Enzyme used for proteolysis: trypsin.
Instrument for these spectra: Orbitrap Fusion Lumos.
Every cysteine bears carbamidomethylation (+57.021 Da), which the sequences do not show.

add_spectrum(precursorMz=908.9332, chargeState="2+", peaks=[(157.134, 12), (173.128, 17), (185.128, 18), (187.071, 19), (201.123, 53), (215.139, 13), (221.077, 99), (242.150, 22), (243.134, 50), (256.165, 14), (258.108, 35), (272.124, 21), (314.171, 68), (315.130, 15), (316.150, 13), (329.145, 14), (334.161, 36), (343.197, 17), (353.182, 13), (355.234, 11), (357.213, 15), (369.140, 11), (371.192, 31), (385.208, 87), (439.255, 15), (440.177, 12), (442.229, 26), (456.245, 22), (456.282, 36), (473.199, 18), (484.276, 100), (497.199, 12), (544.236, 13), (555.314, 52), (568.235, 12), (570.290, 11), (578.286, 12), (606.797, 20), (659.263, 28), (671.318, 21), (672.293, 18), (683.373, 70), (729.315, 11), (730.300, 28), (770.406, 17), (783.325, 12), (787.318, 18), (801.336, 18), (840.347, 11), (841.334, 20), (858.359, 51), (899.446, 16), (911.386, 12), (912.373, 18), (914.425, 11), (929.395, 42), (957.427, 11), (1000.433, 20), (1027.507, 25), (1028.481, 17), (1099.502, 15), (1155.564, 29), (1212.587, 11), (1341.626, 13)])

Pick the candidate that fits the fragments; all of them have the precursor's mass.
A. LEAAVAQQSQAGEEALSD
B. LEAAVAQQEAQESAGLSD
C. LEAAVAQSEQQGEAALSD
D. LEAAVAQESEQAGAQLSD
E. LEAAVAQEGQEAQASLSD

C, that is, LEAAVAQSEQQGEAALSD.

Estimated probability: 99%
What each peak is:
* 157.134 = int. AL-28
* 173.128 = int. LS-28
* 185.128 = int. AL
* 187.071 = int. GE
* 201.123 = int. LS
* 215.139 = a2
* 221.077 = y2
* 242.150 = int. AAV
* 243.134 = b2
* 256.165 = int. AAL
* 258.108 = int. EQ
* 272.124 = int. EAA
* 314.171 = b3
* 315.130 = int. QGE
* 316.150 = y3-18
* 329.145 = int. GEAA
* 334.161 = y3
* 343.197 = int. AALS
* 357.213 = a4
* 371.192 = int. EAAV
* 385.208 = b4
* 456.282 = a5
* 473.199 = int. QSEQ
* 484.276 = b5
* 555.314 = b6
* 683.373 = b7
* 770.406 = b8
* 899.446 = b9
* 1027.507 = b10
* 1155.564 = b11
* 1212.587 = b12
* 1341.626 = b13